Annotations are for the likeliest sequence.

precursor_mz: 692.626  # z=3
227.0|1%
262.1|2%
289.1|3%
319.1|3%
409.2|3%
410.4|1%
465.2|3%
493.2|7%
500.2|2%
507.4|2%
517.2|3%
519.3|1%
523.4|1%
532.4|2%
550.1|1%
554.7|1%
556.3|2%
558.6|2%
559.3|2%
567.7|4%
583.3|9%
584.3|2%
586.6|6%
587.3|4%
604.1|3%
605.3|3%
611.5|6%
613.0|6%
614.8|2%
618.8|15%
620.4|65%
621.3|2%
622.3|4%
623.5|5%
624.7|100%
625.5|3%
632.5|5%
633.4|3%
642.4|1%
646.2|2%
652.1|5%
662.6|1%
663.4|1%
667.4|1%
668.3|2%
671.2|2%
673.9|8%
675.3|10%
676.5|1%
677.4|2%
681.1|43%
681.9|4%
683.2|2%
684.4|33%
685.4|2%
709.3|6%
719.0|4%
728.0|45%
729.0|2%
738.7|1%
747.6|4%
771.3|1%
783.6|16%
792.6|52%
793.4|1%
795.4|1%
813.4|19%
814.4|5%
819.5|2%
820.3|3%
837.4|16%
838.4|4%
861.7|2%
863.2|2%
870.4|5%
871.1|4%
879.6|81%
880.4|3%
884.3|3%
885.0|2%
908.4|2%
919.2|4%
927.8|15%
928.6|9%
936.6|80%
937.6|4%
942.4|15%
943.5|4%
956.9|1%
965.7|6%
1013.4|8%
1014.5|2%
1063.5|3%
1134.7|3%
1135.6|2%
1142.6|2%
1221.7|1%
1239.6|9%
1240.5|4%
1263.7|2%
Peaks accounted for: none made
Rank 1: not identified

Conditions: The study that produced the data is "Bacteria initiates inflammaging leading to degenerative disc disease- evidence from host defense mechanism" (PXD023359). Sample: Homo sapiens. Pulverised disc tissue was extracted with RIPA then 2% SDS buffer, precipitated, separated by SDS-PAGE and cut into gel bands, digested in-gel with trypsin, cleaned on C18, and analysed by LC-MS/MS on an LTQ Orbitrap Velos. Proteins were proteolysed with trypsin. Instrument: LTQ Orbitrap Velos; fragmentation: CID. Fragment tolerance: 0.5 m/z.